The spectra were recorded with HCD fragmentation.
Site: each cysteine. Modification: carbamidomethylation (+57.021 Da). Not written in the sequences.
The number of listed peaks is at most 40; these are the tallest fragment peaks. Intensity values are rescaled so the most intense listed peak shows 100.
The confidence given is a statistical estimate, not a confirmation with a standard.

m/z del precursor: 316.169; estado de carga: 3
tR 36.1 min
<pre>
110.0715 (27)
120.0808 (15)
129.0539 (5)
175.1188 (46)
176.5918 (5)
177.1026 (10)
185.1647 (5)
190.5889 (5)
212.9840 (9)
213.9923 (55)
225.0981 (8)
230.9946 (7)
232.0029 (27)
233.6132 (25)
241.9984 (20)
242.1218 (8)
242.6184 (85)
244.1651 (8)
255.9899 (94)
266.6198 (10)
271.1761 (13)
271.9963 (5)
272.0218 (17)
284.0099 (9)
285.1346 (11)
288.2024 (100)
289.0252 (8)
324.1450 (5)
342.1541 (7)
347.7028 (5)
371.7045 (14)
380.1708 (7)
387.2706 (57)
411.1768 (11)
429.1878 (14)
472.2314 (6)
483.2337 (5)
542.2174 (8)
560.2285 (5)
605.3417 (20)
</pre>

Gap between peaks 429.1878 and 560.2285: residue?
With a residue mass of 131.0405, methionine (M) matches the gap of 131.0407.

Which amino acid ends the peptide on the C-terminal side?
R, that is, arginine.

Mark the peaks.
ion	m/z
y1	175.12
y2	288.20
y3	387.27
y5	605.34
y6²⁺	371.70
b3	342.15
b4	429.19
b5	560.23
y2-NH3	271.18
b3-H2O	324.15
b4-H2O	411.18
b5-H2O	542.22
a2	177.10
internal HS	225.10
internal FH	285.13
imm. H	110.07
imm. F	120.08

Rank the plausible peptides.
{"GFHSMVIR": "99%"}

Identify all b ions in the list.
b3, b4 and b5.